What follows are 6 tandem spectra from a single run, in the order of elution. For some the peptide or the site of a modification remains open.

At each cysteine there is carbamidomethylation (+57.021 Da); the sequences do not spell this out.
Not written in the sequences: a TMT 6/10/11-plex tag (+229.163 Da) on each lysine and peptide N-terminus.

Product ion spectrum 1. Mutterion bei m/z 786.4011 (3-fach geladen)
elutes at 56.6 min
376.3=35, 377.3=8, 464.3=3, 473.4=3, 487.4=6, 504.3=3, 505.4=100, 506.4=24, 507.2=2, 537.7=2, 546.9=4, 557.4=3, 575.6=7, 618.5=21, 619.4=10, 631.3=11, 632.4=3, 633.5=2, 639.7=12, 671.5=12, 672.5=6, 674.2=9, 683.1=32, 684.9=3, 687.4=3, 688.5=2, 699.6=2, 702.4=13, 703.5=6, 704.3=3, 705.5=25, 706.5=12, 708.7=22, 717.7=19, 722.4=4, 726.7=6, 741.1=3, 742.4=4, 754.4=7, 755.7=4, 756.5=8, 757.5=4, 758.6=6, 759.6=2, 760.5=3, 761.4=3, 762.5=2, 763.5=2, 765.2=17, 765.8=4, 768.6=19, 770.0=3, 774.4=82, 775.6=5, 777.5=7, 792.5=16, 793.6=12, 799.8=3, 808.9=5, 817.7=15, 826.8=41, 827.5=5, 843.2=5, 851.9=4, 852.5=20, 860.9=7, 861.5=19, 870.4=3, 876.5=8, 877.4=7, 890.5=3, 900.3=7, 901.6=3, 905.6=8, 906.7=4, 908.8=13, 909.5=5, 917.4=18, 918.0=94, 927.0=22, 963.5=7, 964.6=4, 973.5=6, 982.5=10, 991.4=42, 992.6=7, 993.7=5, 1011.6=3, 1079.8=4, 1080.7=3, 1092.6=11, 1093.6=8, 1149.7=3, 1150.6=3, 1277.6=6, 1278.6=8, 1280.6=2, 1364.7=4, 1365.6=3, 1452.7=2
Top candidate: ANSEASSSEGQ(deam)SSLSSLEK
ID confidence: low, 50%
Not ruled out: AN(deam)SEASSSEGQSSLSSLEK (very low, 35%); ANSEASSSEGQSSLSSLEK with an M+1 precursor (very low, 5%)
Source protein: Transcription factor Gibbin (AHDC1, Q5TGY3)
Organism: Homo sapiens
Peak assignments (best match): 376.3 y1+, 377.3 y1+ M+1, 505.4 y2+, 506.4 y2+ M+1, 618.5 y3+, 619.4 y3+ M+1, 631.3 b4+, 632.4 b4+ M+1, 639.7 b11++, 683.1 b12++, 687.4 y4-H2O+, 702.4 b5+, 703.5 b5+ M+1, 705.5 y4+, 706.5 y4+ M+1, 774.4 b14-H2O++, 792.5 y5+, 826.8 b15++, 861.5 b16-H2O++, 870.4 b16++, 876.5 b7+, 905.6 y6+, 906.7 y6+ M+1, 918.0 b17-H2O++, 927.0 b17++, 963.5 b8+, 964.6 b8+ M+1, 982.5 b18-H2O++, 991.4 b18++, 1079.8 y8+, 1080.7 y8+ M+1, 1092.6 b9+, 1093.6 b9+ M+1, 1149.7 b10+, 1278.6 b11+, 1452.7 b13+

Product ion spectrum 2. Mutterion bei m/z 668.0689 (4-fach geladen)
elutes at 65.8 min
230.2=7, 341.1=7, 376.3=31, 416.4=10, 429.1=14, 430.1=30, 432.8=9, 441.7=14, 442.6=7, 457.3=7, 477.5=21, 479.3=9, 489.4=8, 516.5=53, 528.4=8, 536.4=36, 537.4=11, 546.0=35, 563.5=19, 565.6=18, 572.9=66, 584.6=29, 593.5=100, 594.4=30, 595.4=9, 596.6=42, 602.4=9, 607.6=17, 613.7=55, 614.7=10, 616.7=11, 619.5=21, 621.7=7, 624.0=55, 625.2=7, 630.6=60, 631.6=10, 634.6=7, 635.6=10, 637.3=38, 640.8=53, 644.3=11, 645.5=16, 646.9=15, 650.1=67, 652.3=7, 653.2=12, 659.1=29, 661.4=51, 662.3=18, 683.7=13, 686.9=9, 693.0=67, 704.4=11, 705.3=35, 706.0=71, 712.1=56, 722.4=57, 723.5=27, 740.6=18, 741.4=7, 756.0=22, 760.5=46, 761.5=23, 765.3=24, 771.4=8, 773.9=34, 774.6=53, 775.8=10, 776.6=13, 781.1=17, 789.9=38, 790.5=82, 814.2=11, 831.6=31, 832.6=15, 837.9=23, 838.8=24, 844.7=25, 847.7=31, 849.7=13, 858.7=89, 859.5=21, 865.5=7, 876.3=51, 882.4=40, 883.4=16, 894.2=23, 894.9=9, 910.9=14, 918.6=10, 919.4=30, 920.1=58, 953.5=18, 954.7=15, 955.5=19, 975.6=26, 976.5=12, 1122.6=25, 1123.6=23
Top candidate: VCGDVASGFHYGVHACEGCK with an M+1 precursor
ID confidence: high, 99%
Modifications: only the fixed ones
Bond coverage: 17 of 19
Peak assignments: 376.3 y1+, 477.5 y6++, 489.4 b2+, 516.5 y11+++, 528.4 b3-H2O+, 536.4 y2+, 537.4 y2+ M+1, 546.0 y7++, 572.9 b14+++, 593.5 y3+, 594.4 y3+ M+1, 596.6 b15+++, 613.7 y14+++, 624.0 y9++, 630.6 b10++, 637.3 y15+++, 661.4 b4+, 662.3 b4+ M+1, 693.0 b17+++, 704.4 y4-H2O+, 705.3 y10++, 712.1 b11++, 722.4 y4+, 723.5 y4+ M+1, 740.6 b12++, 760.5 b5+, 761.5 b5+ M+1, 773.9 y11++, 781.1 b13-H2O++ or y19+++, 789.9 b13++, 831.6 b6+, 832.6 b6+ M+1, 847.7 y12++, 858.7 b14++, 865.5 y5-NH3+, 876.3 y13++, 882.4 y5+, 883.4 y5+ M+1, 894.2 b15++, 918.6 b7+, 919.4 y14++, 953.5 y6+, 975.6 b8+, 976.5 b8+ M+1, 1122.6 b9+

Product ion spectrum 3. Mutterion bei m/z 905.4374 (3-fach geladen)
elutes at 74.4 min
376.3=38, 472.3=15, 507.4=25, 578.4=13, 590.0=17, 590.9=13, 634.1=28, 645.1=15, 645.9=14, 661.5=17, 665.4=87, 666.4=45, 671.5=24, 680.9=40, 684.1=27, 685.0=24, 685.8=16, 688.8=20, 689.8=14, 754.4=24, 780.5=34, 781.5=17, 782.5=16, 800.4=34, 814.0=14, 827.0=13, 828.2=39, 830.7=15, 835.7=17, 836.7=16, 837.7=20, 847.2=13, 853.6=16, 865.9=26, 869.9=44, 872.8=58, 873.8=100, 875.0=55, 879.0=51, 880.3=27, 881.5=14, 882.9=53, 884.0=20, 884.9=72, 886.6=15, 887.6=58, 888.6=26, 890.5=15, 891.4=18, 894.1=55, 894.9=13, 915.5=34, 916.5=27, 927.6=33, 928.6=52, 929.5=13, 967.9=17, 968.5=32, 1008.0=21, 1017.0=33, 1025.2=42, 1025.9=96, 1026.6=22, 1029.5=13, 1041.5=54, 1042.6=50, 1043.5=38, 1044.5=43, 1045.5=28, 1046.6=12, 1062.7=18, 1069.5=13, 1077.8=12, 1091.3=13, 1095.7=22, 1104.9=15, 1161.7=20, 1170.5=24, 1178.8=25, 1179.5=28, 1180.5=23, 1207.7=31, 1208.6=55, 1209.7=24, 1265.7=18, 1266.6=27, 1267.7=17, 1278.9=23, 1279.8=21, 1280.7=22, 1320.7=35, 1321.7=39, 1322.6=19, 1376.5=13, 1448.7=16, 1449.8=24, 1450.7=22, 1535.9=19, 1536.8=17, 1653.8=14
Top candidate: QNAQEDEYIQSHNFDSAMK with an M+1 precursor
ID confidence: fairly high, 90%
Not ruled out: QNAQEDEYIQSHN(deam)FDSAMK (very low, 5%)
Modifications: only the fixed ones
Bond coverage: 16 of 18
Source protein: Ral GTPase-activating protein subunit alpha-2 (RALGAPA2, Q2PPJ7)
Organism: Homo sapiens
Peak assignments (best match): 376.3 y1+, 472.3 b2+, 507.4 y2+, 578.4 y3+, 590.0 y8++, 665.4 y4+, 666.4 y4+ M+1, 671.5 b4+, 780.5 y5+, 781.5 y5+ M+1, 800.4 b5+, 835.7 y12++, 894.1 b13++, 915.5 b6+, 927.6 y6+, 1025.2 b15++, 1041.5 y7+, 1044.5 b7+, 1045.5 b7+ M+1, 1178.8 y18++ or y8+, 1207.7 b8+, 1265.7 y9+, 1320.7 b9+, 1448.7 b10+

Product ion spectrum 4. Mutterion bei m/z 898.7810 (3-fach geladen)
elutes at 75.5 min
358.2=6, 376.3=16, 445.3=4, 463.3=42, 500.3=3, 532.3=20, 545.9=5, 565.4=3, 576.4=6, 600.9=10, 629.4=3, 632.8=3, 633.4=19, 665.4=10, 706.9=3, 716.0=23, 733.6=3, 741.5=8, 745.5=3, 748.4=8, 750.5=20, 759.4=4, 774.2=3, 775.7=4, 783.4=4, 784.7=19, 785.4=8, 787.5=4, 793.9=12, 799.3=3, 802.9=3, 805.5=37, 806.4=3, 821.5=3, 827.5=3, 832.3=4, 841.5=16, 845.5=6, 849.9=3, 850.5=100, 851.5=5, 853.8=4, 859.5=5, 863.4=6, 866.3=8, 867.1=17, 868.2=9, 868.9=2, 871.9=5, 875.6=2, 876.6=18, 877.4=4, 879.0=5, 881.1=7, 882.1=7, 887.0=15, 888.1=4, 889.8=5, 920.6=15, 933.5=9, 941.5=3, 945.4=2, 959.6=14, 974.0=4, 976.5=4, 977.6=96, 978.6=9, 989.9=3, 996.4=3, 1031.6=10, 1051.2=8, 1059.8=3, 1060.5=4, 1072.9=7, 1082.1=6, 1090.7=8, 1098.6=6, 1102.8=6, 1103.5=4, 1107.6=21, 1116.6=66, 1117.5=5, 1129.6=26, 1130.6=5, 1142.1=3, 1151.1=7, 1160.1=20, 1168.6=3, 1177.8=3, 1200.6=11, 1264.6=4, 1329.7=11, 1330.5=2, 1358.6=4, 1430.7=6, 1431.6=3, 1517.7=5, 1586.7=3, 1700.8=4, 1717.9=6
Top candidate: QSSPSCGPVAETSSIGN(deam)GDGISK
ID confidence: high, 99%
Modifications: deamidation on N17
Bond coverage: 19 of 22
Source protein: Mitogen-activated protein kinase kinase kinase kinase 5 (MAP4K5, Q9Y4K4)
Organism: Homo sapiens
Peak assignments: 358.2 b1+, 376.3 y1+, 463.3 y2+, 532.3 b3+, 545.9 y9++, 576.4 y3+, 600.9 b10++, 629.4 b4+, 632.8 y11++, 633.4 y4+, 665.4 b11++, 716.0 b12++, 748.4 y5+, 750.5 b13-H2O++, 759.4 b13++, 783.4 y14++, 787.5 y6-H2O+, 793.9 b14-H2O++, 802.9 b14++, 805.5 y6+, 806.4 y6+ M+1, 850.5 b15-H2O++, 876.6 b6+, 879.0 b16-H2O++, 920.6 y7+, 933.5 b7+, 945.4 b17++, 959.6 y8-H2O+, 974.0 b18++, 977.6 y8+, 978.6 y8+ M+1, 1031.6 b19++, 1082.1 y20++, 1090.7 y9+, 1107.6 b21-H2O++, 1116.6 b21++, 1129.6 b9+, 1130.6 b9+ M+1, 1160.1 b22++ or y22-H2O++, 1177.8 y10+, 1200.6 b10+, 1264.6 y11+, 1329.7 b11+, 1330.5 b11+ M+1, 1430.7 b12+, 1431.6 b12+ M+1, 1517.7 b13+, 1586.7 b14-H2O+, 1700.8 b15-NH3+, 1717.9 b15+

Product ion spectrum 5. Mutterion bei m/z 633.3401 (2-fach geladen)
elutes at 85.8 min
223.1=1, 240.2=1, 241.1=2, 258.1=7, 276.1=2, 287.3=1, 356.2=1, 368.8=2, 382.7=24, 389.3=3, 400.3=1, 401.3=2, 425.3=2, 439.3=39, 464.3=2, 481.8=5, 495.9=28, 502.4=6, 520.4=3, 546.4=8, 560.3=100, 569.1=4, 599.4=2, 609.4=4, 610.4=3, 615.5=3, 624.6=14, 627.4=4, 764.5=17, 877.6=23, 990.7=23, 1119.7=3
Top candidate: AYYHLLEQ
ID confidence: high, 99%
Modifications: only the fixed ones
Bond coverage: 6 of 7
Source protein: Plastin-2 (LCP1, P13796)
Organism: Homo sapiens
Peak assignments: 258.1 y2-H2O+, 276.1 y2+, 382.7 b4++, 389.3 y3+, 439.3 b5++, 464.3 b2+, 495.9 b6++, 502.4 y4+, 560.3 b7++, 599.4 a3+, 609.4 b3-H2O+, 624.6 precursor-H2O++, 627.4 b3+, 764.5 b4+, 877.6 b5+, 990.7 b6+, 1119.7 b7+

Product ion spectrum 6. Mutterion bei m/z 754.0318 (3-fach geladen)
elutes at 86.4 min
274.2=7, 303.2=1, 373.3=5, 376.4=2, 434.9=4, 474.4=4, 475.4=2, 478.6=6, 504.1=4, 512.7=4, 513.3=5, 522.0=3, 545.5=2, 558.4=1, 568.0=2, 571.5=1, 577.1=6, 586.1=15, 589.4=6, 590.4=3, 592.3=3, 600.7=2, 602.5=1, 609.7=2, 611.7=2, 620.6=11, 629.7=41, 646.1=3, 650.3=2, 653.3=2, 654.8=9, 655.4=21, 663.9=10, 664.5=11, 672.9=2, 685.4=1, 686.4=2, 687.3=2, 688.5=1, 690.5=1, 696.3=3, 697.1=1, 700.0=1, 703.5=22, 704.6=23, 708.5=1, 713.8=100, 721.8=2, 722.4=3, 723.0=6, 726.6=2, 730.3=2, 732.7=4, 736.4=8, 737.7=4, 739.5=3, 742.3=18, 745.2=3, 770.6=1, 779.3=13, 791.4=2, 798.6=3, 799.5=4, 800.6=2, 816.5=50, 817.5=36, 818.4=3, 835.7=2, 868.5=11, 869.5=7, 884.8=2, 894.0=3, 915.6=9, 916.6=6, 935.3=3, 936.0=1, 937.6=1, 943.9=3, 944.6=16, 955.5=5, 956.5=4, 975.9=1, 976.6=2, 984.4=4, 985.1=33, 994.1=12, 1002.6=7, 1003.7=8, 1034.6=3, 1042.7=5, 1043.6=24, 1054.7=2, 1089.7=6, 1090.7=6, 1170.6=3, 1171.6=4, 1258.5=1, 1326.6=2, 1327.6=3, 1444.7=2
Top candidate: SCDFESSQSSVINDTVVR with an M+1 precursor
ID confidence: low, 55%
Not ruled out: SCDFESSQ(deam)SSVINDTVVR (low, 45%)
Source protein: Centrosome-associated protein 350 (CEP350, Q5VT06)
Organism: Homo sapiens
Peak assignments (best match): 274.2 y2+, 373.3 y3+, 474.4 y4+, 475.4 y4+ M+1, 545.5 y10++, 589.4 y5+, 592.3 b3+, 629.7 b9++, 663.9 b10-H2O++, 686.4 y6-NH3+, 703.5 y6+, 713.8 b11-H2O++, 739.5 b4+, 779.3 b12++, 798.6 y7-H2O+, 799.5 y7-NH3+, 800.6 y7-NH3+ M+1, 816.5 y7+, 868.5 b5+, 869.5 b5+ M+1, 915.6 y8+, 916.6 y8+ M+1, 955.5 b6+, 1002.6 y9+, 1089.7 y10+, 1170.6 b8+, 1327.6 b10-NH3+

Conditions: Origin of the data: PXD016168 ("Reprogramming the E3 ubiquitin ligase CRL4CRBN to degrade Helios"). The origin of the sample is Homo sapiens. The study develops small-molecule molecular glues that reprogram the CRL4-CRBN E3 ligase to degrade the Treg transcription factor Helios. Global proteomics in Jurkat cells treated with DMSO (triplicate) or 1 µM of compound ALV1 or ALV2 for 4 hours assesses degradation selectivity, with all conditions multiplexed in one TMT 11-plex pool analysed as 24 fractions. The proteins were cleaved with trypsin. The instrument was Orbitrap Fusion Lumos, and the fragmentation method was CID. Fragment masses are of low resolution, good to about 0.5 m/z.